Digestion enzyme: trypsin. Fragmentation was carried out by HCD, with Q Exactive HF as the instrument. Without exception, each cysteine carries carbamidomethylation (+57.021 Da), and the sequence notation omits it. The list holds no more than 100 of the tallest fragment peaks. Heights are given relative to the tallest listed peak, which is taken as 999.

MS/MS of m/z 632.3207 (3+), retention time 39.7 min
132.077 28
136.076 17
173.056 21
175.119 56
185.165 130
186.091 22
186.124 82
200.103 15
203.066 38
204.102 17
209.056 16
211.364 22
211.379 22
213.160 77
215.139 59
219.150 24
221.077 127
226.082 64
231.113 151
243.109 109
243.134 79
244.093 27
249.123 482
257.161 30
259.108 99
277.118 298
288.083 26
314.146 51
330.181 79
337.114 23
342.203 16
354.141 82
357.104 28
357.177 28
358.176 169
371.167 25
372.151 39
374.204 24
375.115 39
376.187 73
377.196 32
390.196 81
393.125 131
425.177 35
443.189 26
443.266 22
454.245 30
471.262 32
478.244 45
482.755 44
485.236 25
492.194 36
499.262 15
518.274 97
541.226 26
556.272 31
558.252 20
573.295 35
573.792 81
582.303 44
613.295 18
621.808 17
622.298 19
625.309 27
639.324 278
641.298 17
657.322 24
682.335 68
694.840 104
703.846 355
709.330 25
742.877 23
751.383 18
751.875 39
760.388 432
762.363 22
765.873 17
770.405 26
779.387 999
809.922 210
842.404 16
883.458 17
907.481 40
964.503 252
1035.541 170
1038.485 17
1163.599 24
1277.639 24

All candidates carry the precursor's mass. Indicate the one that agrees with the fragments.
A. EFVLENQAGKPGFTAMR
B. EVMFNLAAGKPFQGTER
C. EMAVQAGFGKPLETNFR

A: EFVLENQAGKPGFTAMR. The matched b and y ions number 23 for A, 2 for B and 2 for C.

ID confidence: 0.99
Marked peaks: 779.39 [y7]; 249.12 [a2]; 760.39 [y14^2+]; 703.85 [y13^2+]; 277.12 [b2]; 639.32 [y12^2+]; 964.50 [y9]; 809.92 [y15^2+]; 1035.54 [y10]; 358.18 [b3-18]; 231.11 [y4-17^2+]; 185.17 [int VL-28]; 243.11 [int NQ]; 694.84 [y13-18^2+]; 259.11 [b2-18]; 518.27 [y10^2+]; 186.12 [int GK]; 354.14 [int ENQ-18]; 390.20 [y7^2+]; 573.79 [y11-17^2+]; 243.13 [int LE]; 213.16 [int VL]; 376.19 [b3]; 682.34 [y6]; 226.08 [int EN-18]; 215.14 [int LE-28]; 175.12 [y1]; 314.15 [int NQA]; 478.24 [y4]; 482.76 [y9^2+]; 582.30 [y11^2+]; 907.48 [y8]; 372.15 [int ENQ]; 751.88 [y14-17^2+]; 573.30 [y11-18^2+]; 471.26 [b4-18]; 377.20 [y3]; 454.25 [y8^2+]; 257.16 [int AGK]; 357.18 [int LEN]; 625.31 [y5]; 244.09 [int EN]; 443.19 [int ENQA]; 371.17 [int NQAG]; 485.24 [int LENQ]; 1163.60 [y11]; 1277.64 [y12]; 762.36 [y7-17]; 883.46 [y16^2+]; 342.20 [int VLE]; 842.40 [b7-18]; 200.10 [int QA]